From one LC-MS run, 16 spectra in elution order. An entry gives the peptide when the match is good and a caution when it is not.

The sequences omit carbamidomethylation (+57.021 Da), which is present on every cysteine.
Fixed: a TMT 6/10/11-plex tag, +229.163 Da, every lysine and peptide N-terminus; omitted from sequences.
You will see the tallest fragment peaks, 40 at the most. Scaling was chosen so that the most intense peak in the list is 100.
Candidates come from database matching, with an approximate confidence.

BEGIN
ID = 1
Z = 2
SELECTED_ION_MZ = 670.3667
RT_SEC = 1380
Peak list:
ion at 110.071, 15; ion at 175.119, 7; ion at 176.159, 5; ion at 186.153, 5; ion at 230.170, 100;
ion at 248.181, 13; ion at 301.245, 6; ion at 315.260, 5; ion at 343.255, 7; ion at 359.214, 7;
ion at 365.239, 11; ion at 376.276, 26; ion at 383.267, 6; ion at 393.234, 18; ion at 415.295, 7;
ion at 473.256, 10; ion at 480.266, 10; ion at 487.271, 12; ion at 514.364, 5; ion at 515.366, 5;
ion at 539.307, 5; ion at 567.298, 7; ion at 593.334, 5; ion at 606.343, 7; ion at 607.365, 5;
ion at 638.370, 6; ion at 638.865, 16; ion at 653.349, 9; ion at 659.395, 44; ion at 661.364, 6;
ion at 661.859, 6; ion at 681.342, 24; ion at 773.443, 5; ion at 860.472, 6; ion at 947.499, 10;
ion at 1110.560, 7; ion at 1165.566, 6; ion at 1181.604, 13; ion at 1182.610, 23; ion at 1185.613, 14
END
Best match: YSSNPGEK
Estimated confidence: almost certain
Next best: n/a
Assignments:
230.17,whole tag
365.24,a1
376.28,y1
393.23,b1
480.27,b2
539.31,a3
567.30,b3
653.35,a4
659.40,y4
661.36,prec-H2O²⁺
661.86,prec-NH3²⁺
681.34,b4
773.44,y5
860.47,y6
947.50,y7

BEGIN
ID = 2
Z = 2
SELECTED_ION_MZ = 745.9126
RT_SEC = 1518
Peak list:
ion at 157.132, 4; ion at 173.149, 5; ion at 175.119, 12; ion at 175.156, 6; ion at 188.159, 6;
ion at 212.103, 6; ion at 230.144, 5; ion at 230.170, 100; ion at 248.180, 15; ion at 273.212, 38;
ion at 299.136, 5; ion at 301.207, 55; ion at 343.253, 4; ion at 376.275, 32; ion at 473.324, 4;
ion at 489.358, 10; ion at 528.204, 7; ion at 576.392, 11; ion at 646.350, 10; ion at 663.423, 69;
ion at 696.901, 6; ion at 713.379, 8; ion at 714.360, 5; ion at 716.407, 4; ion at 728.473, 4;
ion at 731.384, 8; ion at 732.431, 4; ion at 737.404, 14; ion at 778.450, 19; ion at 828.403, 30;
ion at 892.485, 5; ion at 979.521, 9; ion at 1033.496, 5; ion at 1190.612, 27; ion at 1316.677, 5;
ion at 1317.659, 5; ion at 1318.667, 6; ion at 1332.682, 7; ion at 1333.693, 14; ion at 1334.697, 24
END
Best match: APNSNN(+0.98)SSIK
Estimated confidence: almost certain
Next best: n/a
Assignments:
212.10,PN internal
230.17,whole tag
273.21,a1
299.14,PNS internal
301.21,b1
376.28,y1
489.36,y2
528.20,PNSNN(+0.98) internal
576.39,y3
663.42,y4
713.38,b5
737.40,prec-NH3²⁺
778.45,y5
828.40,b6
892.49,y6
979.52,y7
1190.61,y9

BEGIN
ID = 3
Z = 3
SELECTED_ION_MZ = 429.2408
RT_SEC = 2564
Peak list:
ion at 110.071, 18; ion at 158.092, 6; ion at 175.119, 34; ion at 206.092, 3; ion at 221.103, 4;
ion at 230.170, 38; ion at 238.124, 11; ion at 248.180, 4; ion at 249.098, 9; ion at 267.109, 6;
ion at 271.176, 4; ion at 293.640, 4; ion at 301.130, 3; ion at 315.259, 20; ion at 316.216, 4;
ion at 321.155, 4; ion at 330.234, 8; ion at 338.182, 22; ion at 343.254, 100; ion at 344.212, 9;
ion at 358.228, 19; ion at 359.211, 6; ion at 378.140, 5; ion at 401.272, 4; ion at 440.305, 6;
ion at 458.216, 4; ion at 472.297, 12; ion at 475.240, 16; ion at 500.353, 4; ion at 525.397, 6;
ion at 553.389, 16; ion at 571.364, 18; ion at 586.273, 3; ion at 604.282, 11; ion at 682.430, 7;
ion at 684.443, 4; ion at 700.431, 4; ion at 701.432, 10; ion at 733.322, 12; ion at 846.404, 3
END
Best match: LPLEEHYR
Estimated confidence: almost certain
Next best: n/a
Assignments:
110.07,immonium H
158.09,y1-NH3
175.12,y1
230.17,whole tag
238.12,y3²⁺
249.10,EH-H2O internal
267.11,EH internal
293.64,y4-H2O²⁺
301.13,HY internal
315.26,a1
321.16,y2-NH3
338.18,y2
343.25,b1
440.31,b2
458.22,y3-NH3
475.24,y3
525.40,a3
553.39,b3
586.27,y4-H2O
604.28,y4
682.43,b4
733.32,y5
846.40,y6

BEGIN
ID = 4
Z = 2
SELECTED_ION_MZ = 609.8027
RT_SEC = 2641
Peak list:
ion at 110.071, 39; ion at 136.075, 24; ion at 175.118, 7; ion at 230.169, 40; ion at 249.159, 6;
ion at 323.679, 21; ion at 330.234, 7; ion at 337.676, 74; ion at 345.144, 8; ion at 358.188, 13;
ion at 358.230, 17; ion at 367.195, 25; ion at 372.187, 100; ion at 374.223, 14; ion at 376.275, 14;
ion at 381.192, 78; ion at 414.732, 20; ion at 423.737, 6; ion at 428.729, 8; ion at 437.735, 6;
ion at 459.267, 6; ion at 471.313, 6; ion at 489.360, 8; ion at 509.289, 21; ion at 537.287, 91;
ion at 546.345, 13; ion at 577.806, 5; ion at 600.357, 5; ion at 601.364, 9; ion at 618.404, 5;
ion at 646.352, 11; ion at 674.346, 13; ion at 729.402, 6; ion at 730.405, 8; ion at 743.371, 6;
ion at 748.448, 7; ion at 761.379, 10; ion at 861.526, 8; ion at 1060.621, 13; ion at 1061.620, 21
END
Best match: GSYHSLYY
Estimated confidence: highly likely
Next best: n/a
Assignments:
110.07,immonium H
136.08,immonium Y
230.17,whole tag
337.68,b4²⁺
345.14,y2
372.19,b5-H2O²⁺
374.22,b2
381.19,b5²⁺
428.73,b6-H2O²⁺
437.74,b6²⁺
509.29,a3
537.29,b3
646.35,a4
674.35,b4
743.37,b5-H2O
761.38,b5

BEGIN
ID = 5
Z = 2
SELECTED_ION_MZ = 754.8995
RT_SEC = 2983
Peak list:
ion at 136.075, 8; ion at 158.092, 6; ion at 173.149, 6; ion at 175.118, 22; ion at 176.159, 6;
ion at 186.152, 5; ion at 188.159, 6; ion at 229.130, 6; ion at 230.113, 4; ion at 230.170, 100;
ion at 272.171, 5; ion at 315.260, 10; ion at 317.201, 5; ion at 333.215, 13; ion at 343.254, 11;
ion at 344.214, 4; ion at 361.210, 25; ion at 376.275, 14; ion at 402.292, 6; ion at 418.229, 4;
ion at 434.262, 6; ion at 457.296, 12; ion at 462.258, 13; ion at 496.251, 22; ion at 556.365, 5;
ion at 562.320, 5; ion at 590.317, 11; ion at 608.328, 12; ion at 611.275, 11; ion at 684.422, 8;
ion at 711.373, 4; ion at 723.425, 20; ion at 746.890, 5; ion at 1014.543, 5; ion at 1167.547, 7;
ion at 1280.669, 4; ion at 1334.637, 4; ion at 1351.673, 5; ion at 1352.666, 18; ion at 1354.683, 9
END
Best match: LNVQVDDSYAR
Estimated confidence: almost certain
Next best: n/a
Assignments:
136.08,immonium Y
158.09,y1-NH3
175.12,y1
229.13,y2-NH3
230.17,whole tag
315.26,a1
343.25,b1
457.30,b2
496.25,y4
556.37,b3
611.28,y5
684.42,b4

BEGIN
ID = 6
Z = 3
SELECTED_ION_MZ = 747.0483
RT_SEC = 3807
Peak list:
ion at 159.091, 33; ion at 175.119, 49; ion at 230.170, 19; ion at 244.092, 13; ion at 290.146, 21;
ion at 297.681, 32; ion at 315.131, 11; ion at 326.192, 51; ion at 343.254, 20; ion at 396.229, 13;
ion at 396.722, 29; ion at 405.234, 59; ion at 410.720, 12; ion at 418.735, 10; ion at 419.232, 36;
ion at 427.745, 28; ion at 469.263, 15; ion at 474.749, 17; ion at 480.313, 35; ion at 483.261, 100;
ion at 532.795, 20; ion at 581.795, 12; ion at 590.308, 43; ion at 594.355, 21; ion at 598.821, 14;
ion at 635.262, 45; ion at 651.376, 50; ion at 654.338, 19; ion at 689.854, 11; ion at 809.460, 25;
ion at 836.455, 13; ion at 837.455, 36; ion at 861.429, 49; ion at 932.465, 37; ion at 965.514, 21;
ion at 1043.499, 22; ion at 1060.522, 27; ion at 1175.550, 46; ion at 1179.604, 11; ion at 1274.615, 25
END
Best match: LHNGWQVDQAILSEEDR
Estimated confidence: almost certain
Next best: n/a
Assignments:
159.09,immonium W
175.12,y1
230.17,whole tag
244.09,DQ internal
290.15,y2
297.68,b3²⁺
315.13,DQA internal
326.19,b4²⁺
343.25,b1
410.72,b5-NH3²⁺
419.23,b5²⁺
474.75,b6-NH3²⁺
480.31,b2
483.26,b6²⁺
532.80,b7²⁺
581.80,b8-NH3²⁺
590.31,b8²⁺
594.36,b3
635.26,y5
651.38,b4
654.34,b9²⁺
689.85,b10²⁺
809.46,a5
837.46,b5
861.43,y7
932.47,y8
965.51,b6
1043.50,y9-NH3
1060.52,y9
1175.55,y10
1179.60,b8
1274.62,y11

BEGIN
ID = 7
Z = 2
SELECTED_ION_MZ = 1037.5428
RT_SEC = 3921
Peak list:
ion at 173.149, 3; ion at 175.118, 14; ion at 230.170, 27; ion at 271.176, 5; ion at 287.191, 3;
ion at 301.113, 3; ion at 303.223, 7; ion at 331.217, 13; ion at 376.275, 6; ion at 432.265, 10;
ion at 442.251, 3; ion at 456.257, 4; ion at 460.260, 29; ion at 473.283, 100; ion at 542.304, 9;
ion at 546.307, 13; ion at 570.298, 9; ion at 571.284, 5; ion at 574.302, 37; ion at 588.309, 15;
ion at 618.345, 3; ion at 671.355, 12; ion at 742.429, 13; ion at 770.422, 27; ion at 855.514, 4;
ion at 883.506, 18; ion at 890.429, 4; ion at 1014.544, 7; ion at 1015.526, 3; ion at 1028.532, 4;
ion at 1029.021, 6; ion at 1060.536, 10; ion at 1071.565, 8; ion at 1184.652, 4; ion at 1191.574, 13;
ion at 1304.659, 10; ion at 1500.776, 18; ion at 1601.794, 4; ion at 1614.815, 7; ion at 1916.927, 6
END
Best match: TENPVIMGLSSQN(+0.98)GQLR
Estimated confidence: almost certain
Next best: n/a
Assignments:
175.12,y1
230.17,whole tag
271.18,y2-NH3
301.11,QN(+0.98)G internal
303.22,a1
331.22,b1
432.27,a2
442.25,b2-H2O
456.26,y4-NH3
460.26,b2
473.28,y4
546.31,a3
571.28,y5-NH3
574.30,b3
588.31,y5
671.36,b4
742.43,a5
770.42,b5
855.51,a6
883.51,b6
890.43,y8
1014.54,b7
1028.53,prec-H2O²⁺
1029.02,prec-NH3²⁺
1060.54,y10
1071.57,b8
1184.65,b9
1191.57,y11
1304.66,y12
1500.78,y14
1601.79,b13
1614.82,y15

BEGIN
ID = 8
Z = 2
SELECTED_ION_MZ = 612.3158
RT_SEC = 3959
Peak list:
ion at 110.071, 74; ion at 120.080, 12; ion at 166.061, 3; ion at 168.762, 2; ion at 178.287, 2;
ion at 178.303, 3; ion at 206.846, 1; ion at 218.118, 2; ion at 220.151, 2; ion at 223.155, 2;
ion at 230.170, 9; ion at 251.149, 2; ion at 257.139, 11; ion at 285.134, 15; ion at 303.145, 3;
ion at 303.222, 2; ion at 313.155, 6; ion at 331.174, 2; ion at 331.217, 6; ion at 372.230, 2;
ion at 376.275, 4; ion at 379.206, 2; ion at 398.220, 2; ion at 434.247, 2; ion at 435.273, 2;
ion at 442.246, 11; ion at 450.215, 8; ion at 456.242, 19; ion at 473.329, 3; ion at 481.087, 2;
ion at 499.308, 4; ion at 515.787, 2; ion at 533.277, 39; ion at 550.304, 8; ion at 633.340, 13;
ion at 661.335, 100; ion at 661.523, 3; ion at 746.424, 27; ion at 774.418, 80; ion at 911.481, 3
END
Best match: TSDQIHFF
Estimated confidence: highly likely
Next best: n/a
Assignments:
110.07,immonium H
120.08,immonium F
223.16,IH-CO internal
230.17,whole tag
251.15,IH internal
257.14,HF-CO internal
285.13,HF internal
303.22,a1
313.16,y2
331.22,b1
379.21,QIH internal
398.22,IHF internal
450.22,y3
456.24,b6²⁺
533.28,b3
633.34,a4
661.34,b4
746.42,a5
774.42,b5
911.48,b6

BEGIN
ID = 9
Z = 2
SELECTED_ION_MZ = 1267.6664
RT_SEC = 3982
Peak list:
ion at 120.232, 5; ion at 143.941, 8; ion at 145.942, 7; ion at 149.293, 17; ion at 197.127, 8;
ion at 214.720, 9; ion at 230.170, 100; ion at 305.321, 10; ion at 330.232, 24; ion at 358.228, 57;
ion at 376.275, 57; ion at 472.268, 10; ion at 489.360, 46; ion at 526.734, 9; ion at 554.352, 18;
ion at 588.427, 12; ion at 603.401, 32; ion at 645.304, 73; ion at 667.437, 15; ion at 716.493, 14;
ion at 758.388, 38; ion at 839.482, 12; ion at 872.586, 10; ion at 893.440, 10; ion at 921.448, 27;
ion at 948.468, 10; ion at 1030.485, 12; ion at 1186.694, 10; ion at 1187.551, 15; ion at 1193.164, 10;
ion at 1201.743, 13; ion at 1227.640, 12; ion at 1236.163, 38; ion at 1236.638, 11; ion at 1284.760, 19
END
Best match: QPVIGDQNSDSDEM(+15.99)LAVLK picked at isotope +1
Estimated confidence: highly likely
Next best: n/a
Assignments:
230.17,whole tag
330.23,a1
358.23,b1
376.28,y1
489.36,y2
554.35,b3
588.43,y3
667.44,b4
839.48,b6
1186.69,y9-CH4SO

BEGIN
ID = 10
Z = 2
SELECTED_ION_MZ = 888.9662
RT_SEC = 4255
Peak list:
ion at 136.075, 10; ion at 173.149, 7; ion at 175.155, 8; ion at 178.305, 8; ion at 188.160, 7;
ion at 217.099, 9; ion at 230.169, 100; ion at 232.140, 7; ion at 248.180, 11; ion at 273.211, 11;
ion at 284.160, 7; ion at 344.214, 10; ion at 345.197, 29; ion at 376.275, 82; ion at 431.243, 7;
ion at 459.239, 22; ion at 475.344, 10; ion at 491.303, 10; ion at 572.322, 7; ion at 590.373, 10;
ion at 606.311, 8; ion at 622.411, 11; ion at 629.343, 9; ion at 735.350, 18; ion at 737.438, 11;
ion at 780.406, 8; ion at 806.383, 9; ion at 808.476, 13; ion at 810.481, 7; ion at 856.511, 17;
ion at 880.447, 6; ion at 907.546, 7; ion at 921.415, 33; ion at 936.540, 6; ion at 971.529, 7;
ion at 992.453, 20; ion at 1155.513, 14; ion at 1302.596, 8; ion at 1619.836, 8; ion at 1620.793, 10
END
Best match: N(+0.98)NFEADAYFVK
Estimated confidence: highly likely
Next best: NN(+0.98)FEADAYFVK - less likely
Localization is not certain.
Assignments (first sequence):
136.08,immonium Y
230.17,whole tag
345.20,b1
376.28,y1
431.24,a2
459.24,b2
475.34,y2
606.31,b3
622.41,y3
735.35,b4
806.38,b5
856.51,y5
880.45,prec-NH3²⁺
921.42,b6
971.53,y6
992.45,b7
1155.51,b8

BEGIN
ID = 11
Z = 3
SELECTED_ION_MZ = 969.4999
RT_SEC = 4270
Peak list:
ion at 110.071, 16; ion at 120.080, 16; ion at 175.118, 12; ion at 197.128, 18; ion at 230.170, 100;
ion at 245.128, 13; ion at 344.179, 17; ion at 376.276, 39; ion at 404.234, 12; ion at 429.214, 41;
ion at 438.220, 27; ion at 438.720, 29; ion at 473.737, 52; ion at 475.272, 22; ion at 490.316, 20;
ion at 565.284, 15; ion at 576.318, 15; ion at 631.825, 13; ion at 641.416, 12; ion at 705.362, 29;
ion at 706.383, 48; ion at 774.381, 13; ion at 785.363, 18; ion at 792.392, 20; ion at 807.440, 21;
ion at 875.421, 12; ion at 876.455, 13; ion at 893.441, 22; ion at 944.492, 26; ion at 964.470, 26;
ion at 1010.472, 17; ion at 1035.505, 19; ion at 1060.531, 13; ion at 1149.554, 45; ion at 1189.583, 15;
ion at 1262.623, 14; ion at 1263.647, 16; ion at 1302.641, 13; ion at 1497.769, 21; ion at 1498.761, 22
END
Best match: SSATESTAANIFPVLEDHTSENK
Estimated confidence: almost certain
Next best: n/a
Assignments:
110.07,immonium H
120.08,immonium F
197.13,PV internal
230.17,whole tag
245.13,FP internal
376.28,y1
404.23,b2
475.27,b3
490.32,y2
576.32,b4
705.36,b5
706.38,y4
774.38,b6-H2O
792.39,b6
807.44,y5
875.42,b7-H2O
893.44,b7
944.49,y6
964.47,b8
1035.51,b9
1149.55,b10
1262.62,b11
1497.77,y11
1498.76,y11 isotope

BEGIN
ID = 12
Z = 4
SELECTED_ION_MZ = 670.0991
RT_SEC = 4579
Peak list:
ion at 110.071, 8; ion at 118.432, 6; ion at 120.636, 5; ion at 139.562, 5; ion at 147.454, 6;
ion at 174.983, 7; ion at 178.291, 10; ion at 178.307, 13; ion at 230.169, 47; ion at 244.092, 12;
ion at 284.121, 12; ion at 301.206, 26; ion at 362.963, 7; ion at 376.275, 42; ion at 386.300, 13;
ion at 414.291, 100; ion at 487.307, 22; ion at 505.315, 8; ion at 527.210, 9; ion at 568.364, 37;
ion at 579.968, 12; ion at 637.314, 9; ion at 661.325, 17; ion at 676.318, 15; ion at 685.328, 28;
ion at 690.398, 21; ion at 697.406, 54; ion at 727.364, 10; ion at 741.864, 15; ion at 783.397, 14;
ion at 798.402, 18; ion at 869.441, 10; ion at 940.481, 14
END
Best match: AIPGEAGDAAILPSLSQEGQEK and a calcium ion in place of two protons (+37.947 Da), position not fixed by the fragments
Estimated confidence: highly likely
Next best: n/a
Assignments:
230.17,whole tag
244.09,AGD internal
284.12,PGE internal
301.21,b1
376.28,y1
386.30,a2
414.29,b2
487.31,y2-H2O
505.32,y2
527.21,PGEAGD internal
568.36,b4
676.32,y10-H2O²⁺
685.33,y10²⁺
690.40,y4
697.41,b5
741.86,y11²⁺
798.40,y12²⁺
869.44,y14²⁺
940.48,b8

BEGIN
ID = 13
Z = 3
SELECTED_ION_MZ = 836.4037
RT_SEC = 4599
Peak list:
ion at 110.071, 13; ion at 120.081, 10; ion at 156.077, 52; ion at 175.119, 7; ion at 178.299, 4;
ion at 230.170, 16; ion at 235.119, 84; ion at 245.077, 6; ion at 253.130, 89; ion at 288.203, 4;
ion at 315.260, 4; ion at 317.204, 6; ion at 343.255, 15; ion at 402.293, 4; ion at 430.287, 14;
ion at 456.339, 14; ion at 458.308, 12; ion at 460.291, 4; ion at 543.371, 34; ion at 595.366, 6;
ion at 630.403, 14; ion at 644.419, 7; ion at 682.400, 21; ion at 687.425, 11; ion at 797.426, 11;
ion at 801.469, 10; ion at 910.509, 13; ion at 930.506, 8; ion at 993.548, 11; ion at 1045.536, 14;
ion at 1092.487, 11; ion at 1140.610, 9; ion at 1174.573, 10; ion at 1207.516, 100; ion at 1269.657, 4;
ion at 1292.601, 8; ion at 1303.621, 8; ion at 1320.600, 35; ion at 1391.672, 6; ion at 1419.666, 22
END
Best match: SILSGNEDEEFM(+15.99)LDSHGILR
Estimated confidence: highly likely
Next best: n/a
Assignments:
110.07,immonium H
120.08,immonium F
175.12,y1
230.17,whole tag
288.20,y2
317.20,b1
402.29,a2
430.29,b2
458.31,y4
543.37,b3
595.37,y5
630.40,b4
682.40,y6
687.43,b5
797.43,y7
801.47,b6
910.51,y8
930.51,b7
993.55,y9-CH4SO
1045.54,b8
1140.61,y10-CH4SO
1174.57,b9
1269.66,y11-CH4SO
1303.62,b10

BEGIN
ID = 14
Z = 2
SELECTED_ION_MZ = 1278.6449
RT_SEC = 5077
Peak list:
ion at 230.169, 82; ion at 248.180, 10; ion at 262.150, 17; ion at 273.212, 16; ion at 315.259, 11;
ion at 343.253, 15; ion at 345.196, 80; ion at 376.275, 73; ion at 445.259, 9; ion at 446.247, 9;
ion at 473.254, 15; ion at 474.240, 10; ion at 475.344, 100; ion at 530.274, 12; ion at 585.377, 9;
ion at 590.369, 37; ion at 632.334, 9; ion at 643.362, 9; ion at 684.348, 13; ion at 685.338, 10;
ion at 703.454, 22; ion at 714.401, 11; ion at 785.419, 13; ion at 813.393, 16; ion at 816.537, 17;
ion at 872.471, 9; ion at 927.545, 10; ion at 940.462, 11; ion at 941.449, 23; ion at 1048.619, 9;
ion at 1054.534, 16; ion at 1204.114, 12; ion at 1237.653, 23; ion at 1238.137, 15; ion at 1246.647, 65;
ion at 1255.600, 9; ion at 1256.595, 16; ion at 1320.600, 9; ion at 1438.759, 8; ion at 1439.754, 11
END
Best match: DQM(+15.99)QQ(+0.98)QLSDYEQLLDVK
Estimated confidence: less likely
Next best: DQM(+15.99)QQQ(+0.98)LSDYEQLLDVK - less likely; DQM(+15.99)Q(+0.98)QQLSDYEQLLDVK - less likely; DQ(+0.98)M(+15.99)QQQLSDYEQLLDVK - less likely
Localization is not certain.
Assignments (first sequence):
230.17,whole tag
345.20,b1
376.28,y1
445.26,a2
473.25,b2
475.34,y2
590.37,y3
684.35,b4-CH4SO
703.45,y4
813.39,b5-CH4SO
816.54,y5
941.45,b6-CH4SO
1054.53,b7-CH4SO
1246.65,prec-CH4SO²⁺
1256.60,b9-CH4SO
1320.60,b9
1438.76,y10
1439.75,y10 isotope

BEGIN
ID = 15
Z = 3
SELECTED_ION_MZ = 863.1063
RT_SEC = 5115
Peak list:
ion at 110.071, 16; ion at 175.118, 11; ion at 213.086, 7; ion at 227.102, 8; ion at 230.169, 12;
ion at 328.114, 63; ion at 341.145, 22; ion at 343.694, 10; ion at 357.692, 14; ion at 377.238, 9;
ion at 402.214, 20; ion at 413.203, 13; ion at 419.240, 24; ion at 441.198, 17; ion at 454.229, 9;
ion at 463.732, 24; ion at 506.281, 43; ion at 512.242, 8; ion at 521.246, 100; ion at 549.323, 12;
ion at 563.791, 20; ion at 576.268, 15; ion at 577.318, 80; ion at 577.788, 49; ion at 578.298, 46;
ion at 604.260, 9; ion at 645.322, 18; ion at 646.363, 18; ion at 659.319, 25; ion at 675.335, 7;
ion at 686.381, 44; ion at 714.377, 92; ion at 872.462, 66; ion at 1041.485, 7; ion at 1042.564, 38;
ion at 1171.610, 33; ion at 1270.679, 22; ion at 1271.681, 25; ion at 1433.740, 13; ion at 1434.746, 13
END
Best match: FEAHPN(+0.98)DLYVEGLPENIPFR
Estimated confidence: highly likely
Next best: n/a
Assignments:
110.07,immonium H
175.12,y1
213.09,PN(+0.98) internal
227.10,PE internal
230.17,whole tag
328.11,PN(+0.98)D internal
341.15,PEN internal
357.69,b4²⁺
377.24,b1
402.21,y3-NH3
419.24,y3
441.20,PN(+0.98)DL internal
454.23,LPEN internal
463.73,b6²⁺
506.28,b2
512.24,b7-H2O²⁺
521.25,b7²⁺
549.32,a3
577.32,b3
577.79,b8²⁺
604.26,PN(+0.98)DLY internal
646.36,y5
659.32,b9²⁺
686.38,a4
714.38,b4
872.46,y7
1041.49,b7
1042.56,y9
1171.61,y10
1270.68,y11
1271.68,y11 isotope
1433.74,y12
1434.75,y12 isotope

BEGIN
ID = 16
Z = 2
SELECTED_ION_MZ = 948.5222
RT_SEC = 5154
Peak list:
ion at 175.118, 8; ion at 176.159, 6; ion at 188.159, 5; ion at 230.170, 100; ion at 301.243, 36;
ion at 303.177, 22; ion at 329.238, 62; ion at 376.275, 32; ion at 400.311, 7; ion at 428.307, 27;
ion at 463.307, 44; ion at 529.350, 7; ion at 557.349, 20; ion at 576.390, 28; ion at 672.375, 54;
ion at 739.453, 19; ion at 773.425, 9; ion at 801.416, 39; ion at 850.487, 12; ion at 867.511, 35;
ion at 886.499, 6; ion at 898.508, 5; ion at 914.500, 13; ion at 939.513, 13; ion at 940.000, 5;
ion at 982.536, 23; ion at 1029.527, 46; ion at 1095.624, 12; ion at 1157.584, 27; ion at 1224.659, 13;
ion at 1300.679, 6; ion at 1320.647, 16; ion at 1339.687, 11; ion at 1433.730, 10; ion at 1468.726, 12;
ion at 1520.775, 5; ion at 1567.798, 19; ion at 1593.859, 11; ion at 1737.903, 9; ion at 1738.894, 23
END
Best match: VVEDEIDQYLSK
Estimated confidence: almost certain
Next best: n/a
Assignments:
230.17,whole tag
301.24,a1
329.24,b1
376.28,y1
400.31,a2
428.31,b2
463.31,y2
529.35,a3
557.35,b3
576.39,y3
672.38,b4
739.45,y4
773.43,a5
801.42,b5
850.49,y5-NH3
867.51,y5
914.50,b6
939.51,prec-H2O²⁺
940.00,prec-NH3²⁺
982.54,y6
1029.53,b7
1095.62,y7
1157.58,b8
1224.66,y8
1320.65,b9
1339.69,y9
1433.73,b10
1468.73,y10
1520.78,b11
1567.80,y11

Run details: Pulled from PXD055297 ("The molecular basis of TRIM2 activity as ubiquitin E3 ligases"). Species in the dataset: Homo sapiens and Mus musculus. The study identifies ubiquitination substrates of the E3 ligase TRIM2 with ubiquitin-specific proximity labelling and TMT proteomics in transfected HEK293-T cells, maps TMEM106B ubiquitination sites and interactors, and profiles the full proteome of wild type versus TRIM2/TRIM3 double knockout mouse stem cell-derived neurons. Recorded for this sample: method: TMT isobaric labelling, high pH reversed-phase fractionation, nanoLC-MS/MS DDA; fraction: fraction 10. Digestion was done with trypsin. Spectra were acquired by HCD fragmentation.